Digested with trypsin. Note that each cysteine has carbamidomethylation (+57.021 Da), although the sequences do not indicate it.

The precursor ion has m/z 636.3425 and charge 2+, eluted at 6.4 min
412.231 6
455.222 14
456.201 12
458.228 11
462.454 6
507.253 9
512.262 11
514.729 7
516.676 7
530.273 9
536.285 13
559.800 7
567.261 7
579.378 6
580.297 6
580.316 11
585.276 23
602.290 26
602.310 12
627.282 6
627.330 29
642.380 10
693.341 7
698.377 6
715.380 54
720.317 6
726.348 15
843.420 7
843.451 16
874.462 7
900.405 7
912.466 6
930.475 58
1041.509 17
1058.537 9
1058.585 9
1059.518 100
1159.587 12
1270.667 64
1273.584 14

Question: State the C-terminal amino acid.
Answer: K, that is, lysine.

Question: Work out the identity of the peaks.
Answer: y5 = 602.310, y6 +I = 715.380, y7 +Q = 843.451, y8 +S = 930.475, y9 +E = 1059.518, y9(2+) = 530.273, y5-NH3 = 585.276, y8-H2O = 912.466, y9-H2O = 1041.509, precursor-H2O(2+) = 627.330, int NFHG = 456.201, int ESQI = 458.228, int INFH = 512.262

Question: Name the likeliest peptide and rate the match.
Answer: IVESQINFHGK (99%)